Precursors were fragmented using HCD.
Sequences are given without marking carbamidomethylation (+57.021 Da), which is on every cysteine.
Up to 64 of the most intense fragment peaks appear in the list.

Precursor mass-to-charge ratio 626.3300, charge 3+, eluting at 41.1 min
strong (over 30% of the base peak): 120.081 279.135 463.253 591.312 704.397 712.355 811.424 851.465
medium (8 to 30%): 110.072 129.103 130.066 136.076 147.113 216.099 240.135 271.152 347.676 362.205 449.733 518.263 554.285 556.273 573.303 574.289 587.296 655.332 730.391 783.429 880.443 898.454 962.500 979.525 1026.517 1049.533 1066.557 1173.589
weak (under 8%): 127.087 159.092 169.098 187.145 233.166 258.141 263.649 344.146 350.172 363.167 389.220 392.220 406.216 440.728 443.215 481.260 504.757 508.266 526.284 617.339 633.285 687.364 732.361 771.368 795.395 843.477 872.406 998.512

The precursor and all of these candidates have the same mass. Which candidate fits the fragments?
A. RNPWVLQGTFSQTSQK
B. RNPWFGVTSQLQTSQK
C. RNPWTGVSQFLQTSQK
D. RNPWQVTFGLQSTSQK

It's C: RNPWTGVSQFLQTSQK. For the b and y ions, the match counts are 7 for A, 9 for B, 19 for C and 5 for D.

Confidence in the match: very high
Identified fragments:
imm(F)	120.081
y(1)-18	129.103
y(1)	147.113
imm(W)	159.092
int. SQ	216.099
b(2)	271.152
b(6)-18^2	347.676
y(3)	362.205
int. SQF	363.167
int. QFL	389.220
b(7)^2	406.216
b(8)-18^2	440.728
b(8)^2	449.733
y(4)	463.253
y(8)-18^2	481.260
b(9)-18^2	504.757
b(4)	554.285
y(5)-18	573.303
y(5)-17	574.289
b(10)^2	587.296
y(5)	591.312
b(5)	655.332
y(6)-17	687.364
y(6)	704.397
b(6)	712.355
a(7)	783.429
b(7)	811.424
y(7)	851.465
b(8)-18	880.443
b(8)	898.454
y(8)-17	962.500
y(8)	979.525
b(9)	1026.517
y(9)-17	1049.533
y(9)	1066.557
b(10)	1173.589